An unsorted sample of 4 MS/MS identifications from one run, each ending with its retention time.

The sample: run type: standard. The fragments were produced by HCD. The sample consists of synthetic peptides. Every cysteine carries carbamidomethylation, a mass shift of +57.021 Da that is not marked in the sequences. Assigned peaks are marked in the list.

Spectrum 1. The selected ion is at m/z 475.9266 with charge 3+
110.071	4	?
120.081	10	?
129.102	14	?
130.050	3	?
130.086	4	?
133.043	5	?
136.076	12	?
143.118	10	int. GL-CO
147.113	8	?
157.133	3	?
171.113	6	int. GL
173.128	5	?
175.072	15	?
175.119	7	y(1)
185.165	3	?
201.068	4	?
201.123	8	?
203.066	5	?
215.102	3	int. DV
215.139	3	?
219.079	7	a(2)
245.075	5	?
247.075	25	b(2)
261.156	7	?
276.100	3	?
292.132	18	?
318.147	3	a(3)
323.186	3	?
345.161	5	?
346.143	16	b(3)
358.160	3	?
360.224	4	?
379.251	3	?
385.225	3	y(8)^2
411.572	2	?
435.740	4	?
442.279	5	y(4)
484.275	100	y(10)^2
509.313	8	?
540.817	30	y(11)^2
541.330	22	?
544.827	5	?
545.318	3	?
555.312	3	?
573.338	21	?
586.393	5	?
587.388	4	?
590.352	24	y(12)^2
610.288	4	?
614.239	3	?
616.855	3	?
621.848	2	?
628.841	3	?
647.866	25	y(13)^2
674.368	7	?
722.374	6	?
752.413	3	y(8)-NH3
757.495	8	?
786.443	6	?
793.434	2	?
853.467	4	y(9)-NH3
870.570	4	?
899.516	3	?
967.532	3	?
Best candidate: MDVLPTGGGRPGLR
Estimated confidence: confident, 99%
Eluted at 30.2 min

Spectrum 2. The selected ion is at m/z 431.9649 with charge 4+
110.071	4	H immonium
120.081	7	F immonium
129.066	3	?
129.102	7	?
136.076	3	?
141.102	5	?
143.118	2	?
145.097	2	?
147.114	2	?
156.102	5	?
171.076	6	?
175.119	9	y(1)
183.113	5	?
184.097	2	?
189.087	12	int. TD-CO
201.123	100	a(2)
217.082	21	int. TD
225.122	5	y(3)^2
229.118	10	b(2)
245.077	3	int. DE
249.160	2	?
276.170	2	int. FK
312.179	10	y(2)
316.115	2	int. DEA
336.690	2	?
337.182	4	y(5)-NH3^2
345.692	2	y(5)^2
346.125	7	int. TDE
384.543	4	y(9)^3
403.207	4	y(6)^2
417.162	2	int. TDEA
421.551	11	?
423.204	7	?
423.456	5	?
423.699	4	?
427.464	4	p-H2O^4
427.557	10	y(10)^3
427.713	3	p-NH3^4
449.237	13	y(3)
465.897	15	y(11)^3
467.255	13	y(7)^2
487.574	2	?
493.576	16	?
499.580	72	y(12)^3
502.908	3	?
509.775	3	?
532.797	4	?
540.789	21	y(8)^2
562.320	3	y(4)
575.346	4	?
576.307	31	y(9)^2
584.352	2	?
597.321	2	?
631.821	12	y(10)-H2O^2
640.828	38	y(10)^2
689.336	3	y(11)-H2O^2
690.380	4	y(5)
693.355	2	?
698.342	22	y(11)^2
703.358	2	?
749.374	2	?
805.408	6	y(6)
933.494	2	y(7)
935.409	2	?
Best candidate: DITDEAFKDQIHHR
Estimated confidence: confident, 99%
Eluted at 25.2 min

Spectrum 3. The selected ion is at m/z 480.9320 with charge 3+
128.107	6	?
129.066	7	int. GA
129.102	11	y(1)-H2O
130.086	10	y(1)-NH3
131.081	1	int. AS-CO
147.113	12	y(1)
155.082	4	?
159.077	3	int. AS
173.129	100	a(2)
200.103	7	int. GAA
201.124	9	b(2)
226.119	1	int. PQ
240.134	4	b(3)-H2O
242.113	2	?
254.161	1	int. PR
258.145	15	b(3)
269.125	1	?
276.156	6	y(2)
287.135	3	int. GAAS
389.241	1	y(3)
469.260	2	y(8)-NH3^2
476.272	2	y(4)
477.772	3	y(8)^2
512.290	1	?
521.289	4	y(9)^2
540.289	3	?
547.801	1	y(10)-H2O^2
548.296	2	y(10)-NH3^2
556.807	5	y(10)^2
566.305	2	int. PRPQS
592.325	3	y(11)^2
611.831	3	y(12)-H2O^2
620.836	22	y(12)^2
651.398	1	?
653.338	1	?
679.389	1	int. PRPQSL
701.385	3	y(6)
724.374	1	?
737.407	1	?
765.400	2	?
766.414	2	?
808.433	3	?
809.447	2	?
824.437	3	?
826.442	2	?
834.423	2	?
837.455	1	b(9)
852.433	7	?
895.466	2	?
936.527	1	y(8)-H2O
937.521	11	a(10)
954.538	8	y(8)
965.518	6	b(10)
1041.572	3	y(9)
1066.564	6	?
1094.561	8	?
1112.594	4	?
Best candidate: SIGAASPRPQSLEK
Estimated confidence: confident, 99%
Eluted at 20.4 min

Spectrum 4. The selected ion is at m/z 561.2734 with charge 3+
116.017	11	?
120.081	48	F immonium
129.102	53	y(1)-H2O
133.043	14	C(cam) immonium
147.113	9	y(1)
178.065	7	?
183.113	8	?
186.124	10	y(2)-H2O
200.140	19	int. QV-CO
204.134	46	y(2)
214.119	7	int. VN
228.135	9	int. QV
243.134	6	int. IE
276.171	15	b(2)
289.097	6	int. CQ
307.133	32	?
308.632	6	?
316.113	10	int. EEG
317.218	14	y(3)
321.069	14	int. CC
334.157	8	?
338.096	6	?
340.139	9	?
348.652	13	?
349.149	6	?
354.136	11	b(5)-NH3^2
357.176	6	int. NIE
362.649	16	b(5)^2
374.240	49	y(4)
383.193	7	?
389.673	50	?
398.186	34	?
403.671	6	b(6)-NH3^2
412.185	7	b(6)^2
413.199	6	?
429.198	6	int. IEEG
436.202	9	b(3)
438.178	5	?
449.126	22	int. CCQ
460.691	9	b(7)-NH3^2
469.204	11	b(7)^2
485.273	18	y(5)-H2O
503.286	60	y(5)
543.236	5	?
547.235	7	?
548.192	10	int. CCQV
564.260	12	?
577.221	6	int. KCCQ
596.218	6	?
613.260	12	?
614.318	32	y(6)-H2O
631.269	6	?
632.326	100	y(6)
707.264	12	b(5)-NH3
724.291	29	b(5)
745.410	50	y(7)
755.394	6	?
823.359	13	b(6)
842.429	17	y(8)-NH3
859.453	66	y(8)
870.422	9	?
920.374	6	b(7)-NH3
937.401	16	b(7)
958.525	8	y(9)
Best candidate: FKCCQVNIEEGLGK
Estimated confidence: confident, 98%
Eluted at 29.0 min